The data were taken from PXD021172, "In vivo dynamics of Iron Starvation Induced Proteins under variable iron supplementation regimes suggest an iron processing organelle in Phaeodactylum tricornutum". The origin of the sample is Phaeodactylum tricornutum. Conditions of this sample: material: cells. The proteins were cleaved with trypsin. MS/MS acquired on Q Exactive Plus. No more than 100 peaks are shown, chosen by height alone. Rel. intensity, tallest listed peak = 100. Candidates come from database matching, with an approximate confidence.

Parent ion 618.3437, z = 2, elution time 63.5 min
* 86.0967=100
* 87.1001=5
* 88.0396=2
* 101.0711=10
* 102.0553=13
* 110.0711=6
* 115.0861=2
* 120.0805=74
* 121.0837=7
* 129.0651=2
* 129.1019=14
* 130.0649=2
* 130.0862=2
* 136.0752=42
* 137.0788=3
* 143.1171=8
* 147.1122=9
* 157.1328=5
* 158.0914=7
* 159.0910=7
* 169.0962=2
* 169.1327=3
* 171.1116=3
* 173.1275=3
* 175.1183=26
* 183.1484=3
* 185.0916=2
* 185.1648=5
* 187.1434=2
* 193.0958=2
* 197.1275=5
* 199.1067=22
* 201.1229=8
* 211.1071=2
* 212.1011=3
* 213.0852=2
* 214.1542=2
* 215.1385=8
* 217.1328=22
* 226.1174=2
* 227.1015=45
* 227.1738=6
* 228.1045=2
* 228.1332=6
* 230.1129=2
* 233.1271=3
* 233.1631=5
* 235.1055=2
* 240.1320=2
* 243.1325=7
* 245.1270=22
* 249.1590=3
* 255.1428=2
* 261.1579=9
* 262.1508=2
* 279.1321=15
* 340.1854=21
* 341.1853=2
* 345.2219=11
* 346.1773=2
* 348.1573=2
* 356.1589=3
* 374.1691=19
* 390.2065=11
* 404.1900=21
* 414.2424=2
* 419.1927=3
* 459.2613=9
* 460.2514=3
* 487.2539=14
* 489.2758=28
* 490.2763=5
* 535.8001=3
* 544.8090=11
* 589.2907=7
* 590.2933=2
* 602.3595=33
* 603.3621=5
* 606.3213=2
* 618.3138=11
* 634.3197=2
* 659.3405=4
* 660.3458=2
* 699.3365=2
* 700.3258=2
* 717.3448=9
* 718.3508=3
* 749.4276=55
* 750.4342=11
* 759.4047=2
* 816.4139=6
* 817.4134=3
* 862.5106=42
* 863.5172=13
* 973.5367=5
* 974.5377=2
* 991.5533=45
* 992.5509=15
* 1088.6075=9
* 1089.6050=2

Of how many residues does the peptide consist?
A total of 10 residues.

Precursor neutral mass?
1234.673 Da, obtained as 2 × (m/z − 1.00728).

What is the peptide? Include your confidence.
FPELFIVQSR (secure)

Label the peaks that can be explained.
immonium L/I = 86.0967, immonium L/I iso1 = 87.1001, immonium Q = 101.0711, immonium E = 102.0553, immonium F = 120.0805, immonium F iso1 = 121.0837, y1-NH3 = 158.0914, y1 = 175.1183, PE-CO internal = 199.1067, EL-CO internal = 215.1385, a2 = 217.1328, PE internal = 227.1015, PE internal iso1 = 228.1045, VQ internal = 228.1332, LF-CO internal = 233.1631, EL internal = 243.1325, b2 = 245.1270, LF internal = 261.1579, y2 = 262.1508, PEL internal = 340.1854, PEL internal iso1 = 341.1853, a3 = 346.1773, b3-H2O = 356.1589, b3 = 374.1691, y3 = 390.2065, a4 = 459.2613, b4 = 487.2539, y4 = 489.2758, y4 iso1 = 490.2763, y9-H2O^2 = 535.8001, y9^2 = 544.8090, y5 = 602.3595, y5 iso1 = 603.3621, b5 = 634.3197, y6 = 749.4276, y6 iso1 = 750.4342, y7 = 862.5106, y7 iso1 = 863.5172, y8-H2O = 973.5367, y8-H2O iso1 = 974.5377, y8 = 991.5533, y8 iso1 = 992.5509, y9 = 1088.6075, y9 iso1 = 1089.6050